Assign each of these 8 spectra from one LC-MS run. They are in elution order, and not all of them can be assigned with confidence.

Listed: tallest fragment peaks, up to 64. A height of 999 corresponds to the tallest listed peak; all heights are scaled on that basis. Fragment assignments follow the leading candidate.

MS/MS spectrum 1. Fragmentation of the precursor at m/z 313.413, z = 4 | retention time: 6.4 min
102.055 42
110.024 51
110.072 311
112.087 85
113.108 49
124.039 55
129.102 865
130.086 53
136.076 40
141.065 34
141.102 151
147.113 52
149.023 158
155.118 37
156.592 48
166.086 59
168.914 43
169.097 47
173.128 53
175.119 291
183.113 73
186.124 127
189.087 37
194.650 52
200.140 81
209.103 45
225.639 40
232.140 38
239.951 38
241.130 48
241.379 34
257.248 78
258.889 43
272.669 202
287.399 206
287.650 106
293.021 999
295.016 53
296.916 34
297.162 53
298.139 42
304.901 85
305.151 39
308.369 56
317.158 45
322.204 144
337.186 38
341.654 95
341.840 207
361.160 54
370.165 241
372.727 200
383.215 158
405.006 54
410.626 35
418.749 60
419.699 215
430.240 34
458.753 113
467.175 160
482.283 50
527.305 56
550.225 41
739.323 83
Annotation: 147.113 (y1 +K) | 467.175 (y3 +C(cam)C(cam)) | 298.139 (y4²⁺ +K) | 341.654 (y5²⁺ +S) | 739.323 (y6 +G) | 370.165 (y6²⁺) | 419.699 (y7²⁺ +V) | 341.840 (y9³⁺ +GK) | 129.102 (y1-H2O) | 130.086 (y1-NH3) | 361.160 (y6-H2O²⁺) | 200.140 (a2)
Ranking: {"NLGKVGSKC(cam)C(cam)K": "near certain"}
Monoisotopic mass: 1249.6271 Da; Residues whose order the peaks leave open: N1-L2, G3-K4

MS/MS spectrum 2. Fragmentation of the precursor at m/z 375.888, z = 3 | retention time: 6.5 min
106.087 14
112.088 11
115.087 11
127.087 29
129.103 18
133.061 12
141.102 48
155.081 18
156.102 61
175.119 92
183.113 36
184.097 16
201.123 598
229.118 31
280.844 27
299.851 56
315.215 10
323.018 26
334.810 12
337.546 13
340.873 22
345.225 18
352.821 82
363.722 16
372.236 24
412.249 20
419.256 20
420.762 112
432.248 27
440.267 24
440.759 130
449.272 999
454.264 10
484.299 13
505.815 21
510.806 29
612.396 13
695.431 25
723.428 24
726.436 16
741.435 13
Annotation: 175.119 (y1 +R) | 345.225 (y3 +AV) | 315.215 (y5²⁺ +KR) | 372.236 (y6²⁺ +N) | 420.762 (y7²⁺ +P) | 280.844 (y7³⁺) | 449.272 (y8²⁺ +G) | 299.851 (y8³⁺) | 505.815 (y9²⁺ +I) | 337.546 (y9³⁺) | 229.118 (b2 +DI) | 484.299 (y4-NH3) | 612.396 (y5-NH3) | 726.436 (y6-NH3) | 363.722 (y6-NH3²⁺) | 412.249 (y7-NH3²⁺) | 440.759 (y8-NH3²⁺) | 201.123 (a2) | 127.087 (internal GP-CO) | 155.081 (internal GP) | 112.088 (imm. R-NH3)
Ranking: {"DIGPNKRAVR": "near certain"}
Monoisotopic mass: 1124.6414 Da; Residues whose order the peaks leave open: K6-R7, A8-V9

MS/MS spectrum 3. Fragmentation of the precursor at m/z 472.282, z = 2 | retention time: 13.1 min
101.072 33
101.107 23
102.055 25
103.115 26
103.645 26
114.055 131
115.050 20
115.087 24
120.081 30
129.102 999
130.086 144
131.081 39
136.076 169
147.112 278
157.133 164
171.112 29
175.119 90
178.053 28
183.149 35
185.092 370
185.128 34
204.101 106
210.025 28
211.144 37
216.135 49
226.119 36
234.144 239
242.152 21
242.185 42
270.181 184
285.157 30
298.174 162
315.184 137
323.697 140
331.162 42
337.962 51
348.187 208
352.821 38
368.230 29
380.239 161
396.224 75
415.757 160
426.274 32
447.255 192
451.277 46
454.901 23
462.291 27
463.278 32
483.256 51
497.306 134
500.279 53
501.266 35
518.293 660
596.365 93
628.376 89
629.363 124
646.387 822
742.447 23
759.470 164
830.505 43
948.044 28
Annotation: 147.112 (y1 +K) | 234.144 (y2 +S) | 348.187 (y3 +N) | 447.255 (y4 +V) | 518.293 (y5 +A) | 646.387 (y6 +K) | 323.697 (y6²⁺) | 759.470 (y7 +I) | 380.239 (y7²⁺) | 830.505 (y8 +A) | 415.757 (y8²⁺) | 114.055 (b1 +(ac)-A) | 185.092 (b2 +A) | 298.174 (b3 +I) | 426.274 (b4 +K) | 497.306 (b5 +A) | 129.102 (y1-H2O) | 130.086 (y1-NH3) | 216.135 (y2-H2O) | 331.162 (y3-NH3) | 500.279 (y5-H2O) | 501.266 (y5-NH3) | 628.376 (y6-H2O) | 629.363 (y6-NH3) | 315.184 (y6-NH3²⁺) | 742.447 (y7-NH3) | 270.181 (a3) | 463.278 (precursor-H2O²⁺) | 157.133 (internal AI-CO) | 171.112 (internal AV) | 185.128 (internal AI) | 242.185 (internal IK) | 285.157 (internal AVN) | 101.107 (imm. K)
Ranking: {"(ac)-AAIKAVNSK": "near certain"}
Monoisotopic mass: 942.5498 Da; Residues whose order the peaks leave open: none

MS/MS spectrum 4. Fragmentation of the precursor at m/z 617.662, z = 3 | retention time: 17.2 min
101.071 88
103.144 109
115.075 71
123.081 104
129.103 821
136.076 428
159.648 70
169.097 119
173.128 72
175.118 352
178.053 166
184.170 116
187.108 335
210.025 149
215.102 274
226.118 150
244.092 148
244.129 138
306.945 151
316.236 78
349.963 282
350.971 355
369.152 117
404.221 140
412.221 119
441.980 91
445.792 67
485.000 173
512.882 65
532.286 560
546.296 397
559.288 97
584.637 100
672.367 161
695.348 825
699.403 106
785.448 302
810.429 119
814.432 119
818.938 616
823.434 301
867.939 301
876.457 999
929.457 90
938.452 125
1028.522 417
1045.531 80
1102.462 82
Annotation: 175.118 (y1 +R) | 404.221 (y3 +QT) | 532.286 (y4 +Q) | 695.348 (y5 +Y) | 823.434 (y6 +K) | 412.221 (y6²⁺) | 938.452 (y7 +D) | 818.938 (y13²⁺) | 546.296 (y13³⁺) | 876.457 (y14²⁺ +D) | 584.637 (y14³⁺) | 215.102 (b2 +VD) | 559.288 (b5 +TSR) | 672.367 (b6 +L) | 785.448 (b7 +I) | 1028.522 (b9 +QD) | 810.429 (y13-NH3²⁺) | 867.939 (y14-NH3²⁺) | 187.108 (a2) | 244.092 (internal QD) | 244.129 (internal DK) | 101.071 (imm. Q) | 136.076 (imm. Y)
Ranking: {"VDTSRLIQDKYQQTR": "near certain"}
Monoisotopic mass: 1849.9646 Da; Residues whose order the peaks leave open: T3-R5, Q13-T14

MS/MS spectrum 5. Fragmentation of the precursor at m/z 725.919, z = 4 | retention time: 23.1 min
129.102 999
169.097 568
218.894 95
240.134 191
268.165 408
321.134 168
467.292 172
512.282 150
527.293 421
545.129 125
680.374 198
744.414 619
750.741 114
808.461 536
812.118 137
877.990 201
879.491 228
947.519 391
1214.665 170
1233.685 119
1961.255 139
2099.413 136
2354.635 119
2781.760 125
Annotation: 527.293 (y5) | 808.461 (y8 +PAI) | 879.491 (y9 +A) | 744.414 (y15²⁺) | 877.990 (y18²⁺ +PAV) | 812.118 (y25³⁺) | 467.292 (b5) | 947.519 (b10) | 169.097 (internal AP) | 240.134 (internal APA) | 268.165 (internal PAV)
Ranking: {"KAPAVPAPSQKAPAVPAPSQKAPAIPAPSR": "toss-up"}

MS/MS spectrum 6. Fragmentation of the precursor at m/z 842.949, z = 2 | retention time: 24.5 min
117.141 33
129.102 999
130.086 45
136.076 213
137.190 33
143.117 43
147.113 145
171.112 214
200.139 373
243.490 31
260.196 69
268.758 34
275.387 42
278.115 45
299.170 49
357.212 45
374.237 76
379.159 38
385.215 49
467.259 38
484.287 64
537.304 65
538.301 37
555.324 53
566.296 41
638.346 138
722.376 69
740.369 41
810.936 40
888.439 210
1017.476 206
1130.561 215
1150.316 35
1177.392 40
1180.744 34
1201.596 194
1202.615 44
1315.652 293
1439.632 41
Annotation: 147.113 (y1 +K) | 260.196 (y2 +I) | 374.237 (y3 +N) | 537.304 (y4 +Y) | 638.346 (y5 +T) | 888.439 (y7 +SY) | 1017.476 (y8 +E) | 1130.561 (y9 +L) | 1201.596 (y10 +A) | 1315.652 (y11 +N) | 722.376 (y12²⁺ +K) | 171.112 (b2 +VA) | 484.287 (b5 +AKN) | 555.324 (b6 +A) | 129.102 (y1-H2O) | 130.086 (y1-NH3) | 357.212 (y3-NH3) | 467.259 (b5-NH3) | 538.301 (b6-NH3) | 566.296 (b11-NH3²⁺) | 143.117 (a2) | 200.139 (internal AK) | 278.115 (internal YN) | 299.170 (internal NAL) | 379.159 (internal TYN) | 136.076 (imm. Y)
Ranking: {"VAAKNALESYTYNIK": "near certain"}
Monoisotopic mass: 1683.8832 Da; Residues whose order the peaks leave open: V1-A2, S9-Y10

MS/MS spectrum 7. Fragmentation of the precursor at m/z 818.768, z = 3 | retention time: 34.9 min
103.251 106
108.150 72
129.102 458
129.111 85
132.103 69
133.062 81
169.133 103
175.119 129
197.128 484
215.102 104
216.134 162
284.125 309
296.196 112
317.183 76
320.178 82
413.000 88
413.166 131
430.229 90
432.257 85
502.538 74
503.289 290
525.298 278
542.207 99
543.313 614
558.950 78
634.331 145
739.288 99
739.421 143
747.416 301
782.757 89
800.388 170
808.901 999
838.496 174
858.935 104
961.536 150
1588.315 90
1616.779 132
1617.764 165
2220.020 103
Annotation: 175.119 (y1 +R) | 432.257 (y3 +KE) | 503.289 (y4 +A) | 634.331 (y5 +M) | 747.416 (y6 +L) | 961.536 (y8 +TI) | 1616.779 (y14) | 808.901 (y14²⁺) | 215.102 (b2 +(ac)-AT) | 430.229 (b4 +SK) | 543.313 (b5 +L) | 739.421 (b7 +PV) | 838.496 (b8 +V) | 800.388 (y14-NH3²⁺) | 284.125 (b3-H2O) | 525.298 (b5-H2O) | 169.133 (internal PV-CO) | 197.128 (internal PV) | 216.134 (internal SK) | 296.196 (internal PVV) | 317.183 (internal TSK) | 413.166 (internal PGEE) | 542.207 (internal PGEEE)
Ranking: {"(ac)-ATSKLPVVPGEEENTILMAKER": "near certain"}
Monoisotopic mass: 2453.2836 Da; Residues whose order the peaks leave open: A1-T2, S3-K4, P6-V7, P9-N14, T15-I16, K20-E21

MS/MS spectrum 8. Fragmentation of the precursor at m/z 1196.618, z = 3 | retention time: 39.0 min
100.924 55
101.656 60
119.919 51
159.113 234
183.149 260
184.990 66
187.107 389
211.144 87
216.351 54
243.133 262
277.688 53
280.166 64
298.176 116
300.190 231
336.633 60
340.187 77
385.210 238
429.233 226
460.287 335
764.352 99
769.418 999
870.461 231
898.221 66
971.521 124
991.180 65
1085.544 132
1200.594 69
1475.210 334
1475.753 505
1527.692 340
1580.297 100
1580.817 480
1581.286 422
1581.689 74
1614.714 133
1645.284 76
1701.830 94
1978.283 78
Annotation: 460.287 (y4) | 769.418 (y7 +PPD) | 385.210 (y7²⁺) | 870.461 (y8 +T) | 971.521 (y9 +T) | 1085.544 (y10 +N) | 1200.594 (y11 +N(deam)) | 1580.297 (y30²⁺) | 187.107 (b2 +SV) | 300.190 (b3 +I) | 429.233 (b4 +E) | 159.113 (a2) | 183.149 (internal PL-CO) | 211.144 (internal PL) | 243.133 (internal IE) | 280.166 (internal PVT-H2O) | 298.176 (internal PVT) | 340.187 (internal IEP)
Ranking: {"SVIEPLPVTPTRDVATSPISPTEN(deam)NTTPPDALTR": "likely", "SVIEPLPVTPTRDVATSPISPTENN(deam)TTPPDALTR": "long shot"}

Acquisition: Material from Homo sapiens was analysed. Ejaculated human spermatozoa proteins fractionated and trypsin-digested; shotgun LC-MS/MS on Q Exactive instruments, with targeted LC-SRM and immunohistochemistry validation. Recorded for this sample: material: ejaculated spermatozoa. Cleaved with trypsin. Frag. method: HCD.